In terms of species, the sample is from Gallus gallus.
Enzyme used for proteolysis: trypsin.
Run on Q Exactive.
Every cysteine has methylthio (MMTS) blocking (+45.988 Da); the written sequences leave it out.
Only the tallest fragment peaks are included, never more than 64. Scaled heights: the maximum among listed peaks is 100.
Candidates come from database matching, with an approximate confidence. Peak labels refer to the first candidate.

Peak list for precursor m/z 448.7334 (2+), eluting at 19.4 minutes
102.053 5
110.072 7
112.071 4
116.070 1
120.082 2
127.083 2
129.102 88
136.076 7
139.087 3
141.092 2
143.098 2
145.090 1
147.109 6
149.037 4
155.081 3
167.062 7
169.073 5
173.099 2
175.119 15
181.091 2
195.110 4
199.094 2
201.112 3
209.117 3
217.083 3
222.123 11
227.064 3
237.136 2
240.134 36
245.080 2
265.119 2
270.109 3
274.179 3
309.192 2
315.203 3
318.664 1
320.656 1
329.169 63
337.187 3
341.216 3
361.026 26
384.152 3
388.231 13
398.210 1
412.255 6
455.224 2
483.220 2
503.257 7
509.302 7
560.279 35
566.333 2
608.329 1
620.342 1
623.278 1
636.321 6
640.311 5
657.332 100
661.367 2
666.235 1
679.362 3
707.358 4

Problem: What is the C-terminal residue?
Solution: Arginine, symbol R.

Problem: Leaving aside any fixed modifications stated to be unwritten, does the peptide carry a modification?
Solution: Yes. Reportable: cyclisation to pyroglutamate on the N-terminus.

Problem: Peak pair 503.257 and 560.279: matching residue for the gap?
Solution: The step is 57.022; glycine (G) has residue mass 57.021 and matches it.

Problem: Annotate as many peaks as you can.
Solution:
* 175.119 = y1
* 388.231 = y3
* 503.257 = y4
* 560.279 = y5
* 657.332 = y6
* 329.169 = y6 2+
* 240.134 = b2
* 337.187 = b3
* 623.278 = b6
* 640.311 = y6-NH3
* 320.656 = y6-NH3 2+
* 222.123 = b2-H2O
* 309.192 = a3
* 155.081 = PG internal
* 270.109 = PGD internal
* 384.152 = PGDN internal
* 483.220 = PGDNV internal

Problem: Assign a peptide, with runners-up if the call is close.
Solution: {"(pyro)-QKPGDNVR": "99%"}

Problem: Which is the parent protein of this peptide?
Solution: Succinyl-CoA:3-ketoacid-coenzyme A transferase (OXCT1, Q5F3M8), residues 294 to 301.

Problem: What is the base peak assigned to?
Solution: The peak at m/z 657.332 comes from y6, that is, the last 6 residues (PGDNVR), charge 1+.

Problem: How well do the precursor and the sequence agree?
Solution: From the calculated m/z, 448.7329, an error of +1.2 ppm follows.

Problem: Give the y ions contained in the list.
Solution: y1, y3, y4, y5 and y6.